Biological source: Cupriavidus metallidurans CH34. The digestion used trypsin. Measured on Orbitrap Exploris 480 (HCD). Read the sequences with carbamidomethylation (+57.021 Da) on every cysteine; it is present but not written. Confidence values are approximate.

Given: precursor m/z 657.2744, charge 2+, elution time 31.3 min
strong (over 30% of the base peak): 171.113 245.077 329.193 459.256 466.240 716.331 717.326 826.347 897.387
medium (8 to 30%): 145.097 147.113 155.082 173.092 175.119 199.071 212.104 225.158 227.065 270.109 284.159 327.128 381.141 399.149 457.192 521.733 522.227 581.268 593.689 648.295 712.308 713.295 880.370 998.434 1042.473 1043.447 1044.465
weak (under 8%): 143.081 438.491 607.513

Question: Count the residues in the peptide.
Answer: Number of residues: 11.

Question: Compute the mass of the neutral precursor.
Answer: 1312.534 Da, the result of (m/z minus 1.00728) times 2.

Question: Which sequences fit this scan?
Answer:
#1 EDATANMDQYR, probability 99%

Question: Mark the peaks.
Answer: {"175.119": "y1", "227.065": "b2-H2O", "245.077": "b2", "399.149": "b4-H2O", "466.240": "y3", "581.268": "y4", "712.308": "y5", "826.347": "y6", "897.387": "y7", "998.434": "y8"}